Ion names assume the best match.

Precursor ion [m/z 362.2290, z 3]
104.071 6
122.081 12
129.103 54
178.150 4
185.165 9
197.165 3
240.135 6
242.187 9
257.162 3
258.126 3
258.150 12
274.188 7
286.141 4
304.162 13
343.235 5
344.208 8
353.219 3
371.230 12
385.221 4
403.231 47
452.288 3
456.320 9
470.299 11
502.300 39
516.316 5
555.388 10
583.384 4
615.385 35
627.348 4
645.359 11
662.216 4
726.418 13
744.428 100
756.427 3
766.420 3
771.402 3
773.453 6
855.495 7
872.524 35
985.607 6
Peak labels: 274.188 = y2; 403.231 = y3; 502.300 = y4; 615.385 = y5; 744.428 = y6; 872.524 = y7; 985.607 = y8; 470.299 = b4; 583.384 = b5; 257.162 = y2-NH3; 385.221 = y3-H2O; 726.418 = y6-H2O; 855.495 = y7-NH3; 452.288 = b4-H2O; 185.165 = a2; 555.388 = a5; 242.187 = LK internal; 353.219 = LKE-H2O internal; 371.230 = LKE internal
Candidate: VLKEIVERV
Certainty: 99%
Elemental formula: C49H89N13O14
From protein: Caprin-1 (CAPRIN1, Q14444)
Location: 232-240
Species: Homo sapiens
Neutral mass: 1083.665 Da

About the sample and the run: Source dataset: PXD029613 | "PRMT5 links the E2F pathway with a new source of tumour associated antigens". Sample organism: Homo sapiens. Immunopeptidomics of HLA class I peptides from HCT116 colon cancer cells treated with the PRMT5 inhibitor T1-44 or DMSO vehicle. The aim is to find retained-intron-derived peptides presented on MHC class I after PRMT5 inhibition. Conditions of this sample: strain: HCT116; material: colon cancer cells. Protease digestion: not performed. The spectra were recorded on Orbitrap Fusion Lumos.